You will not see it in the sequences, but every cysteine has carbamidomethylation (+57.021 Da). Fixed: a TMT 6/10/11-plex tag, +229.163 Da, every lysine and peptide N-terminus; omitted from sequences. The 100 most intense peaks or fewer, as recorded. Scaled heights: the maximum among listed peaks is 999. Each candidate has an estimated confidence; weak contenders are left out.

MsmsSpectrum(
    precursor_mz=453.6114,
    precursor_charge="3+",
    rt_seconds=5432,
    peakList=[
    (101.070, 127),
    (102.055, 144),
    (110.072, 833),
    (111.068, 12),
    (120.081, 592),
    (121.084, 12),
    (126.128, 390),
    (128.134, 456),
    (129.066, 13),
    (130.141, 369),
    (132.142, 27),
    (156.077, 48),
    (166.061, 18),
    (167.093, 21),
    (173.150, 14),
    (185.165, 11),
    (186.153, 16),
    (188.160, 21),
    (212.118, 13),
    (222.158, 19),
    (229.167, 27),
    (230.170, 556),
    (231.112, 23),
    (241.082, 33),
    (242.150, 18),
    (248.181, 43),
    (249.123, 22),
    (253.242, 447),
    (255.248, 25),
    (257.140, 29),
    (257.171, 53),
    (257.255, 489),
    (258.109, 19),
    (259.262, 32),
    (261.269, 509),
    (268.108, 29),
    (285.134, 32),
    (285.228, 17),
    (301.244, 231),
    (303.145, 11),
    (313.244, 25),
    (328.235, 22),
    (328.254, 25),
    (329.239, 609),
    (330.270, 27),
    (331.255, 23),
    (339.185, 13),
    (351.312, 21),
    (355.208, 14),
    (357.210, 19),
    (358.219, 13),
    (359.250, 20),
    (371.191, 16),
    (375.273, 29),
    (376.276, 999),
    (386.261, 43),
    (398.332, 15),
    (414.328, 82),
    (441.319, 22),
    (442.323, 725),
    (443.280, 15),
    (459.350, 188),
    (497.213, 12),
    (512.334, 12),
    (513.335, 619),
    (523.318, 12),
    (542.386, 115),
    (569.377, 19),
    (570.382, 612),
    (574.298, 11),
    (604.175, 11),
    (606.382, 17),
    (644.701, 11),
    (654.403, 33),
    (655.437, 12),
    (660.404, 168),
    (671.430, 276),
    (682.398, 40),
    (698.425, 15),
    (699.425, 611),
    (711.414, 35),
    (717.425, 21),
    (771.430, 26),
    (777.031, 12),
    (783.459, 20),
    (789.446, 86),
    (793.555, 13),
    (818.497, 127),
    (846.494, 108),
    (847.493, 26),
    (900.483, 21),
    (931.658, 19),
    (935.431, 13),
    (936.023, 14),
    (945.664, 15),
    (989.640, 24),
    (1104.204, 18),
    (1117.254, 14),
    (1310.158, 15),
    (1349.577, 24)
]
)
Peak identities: y1 +K 376.28, y2 +H 513.34, y2²⁺ 257.17, y3 +F 660.40, y4 +E 789.45, b1 +V 329.24, b2 +I 442.32, b3 +Q 570.38, b4 +E 699.43, b5 +F 846.49, y1-NH3 359.25, y4-H2O 771.43, y5-NH3 900.48, b4-NH3 682.40, a1 301.24, a2 414.33, a3 542.39, a4 671.43, a5 818.50, int(IQ) 242.15, int(FH-CO) 257.14, int(QE) 258.11, int(FH) 285.13, int(IQE) 371.19, immonium Q 101.07, immonium E 102.06, immonium H 110.07, immonium F 120.08, intact tag 230.17, reporter 126.13, reporter 128.13, reporter 130.14, immonium F 13C 121.08, b5 13C 847.49
Call: VIQEFHK - 0.99
Mods: only the fixed ones; Molecular formula: C58[13C]8H105N13[15N]2O15; Calculated monoisotopic mass: 1357.8124 Da; Error: +0.0 ppm; Bond coverage: 6 of 6; Protein match: Uncharacterized protein (MGAL_10B026695, A0A8B6EWP1); Observed mass: 1357.812 Da; Order taken from the database: none

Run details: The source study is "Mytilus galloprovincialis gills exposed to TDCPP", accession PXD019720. Species: Mytilus galloprovincialis. Conditions of this sample: run type: fraction series; material: gills; mixed conditions: control, solvent control (acetone) and TDCPP 10 µg/L at 7 and 28 days; extract: high pH reversed-phase peptide fraction; fraction: fraction 6. Cleavage enzyme: trypsin. Measured on LTQ Orbitrap Elite.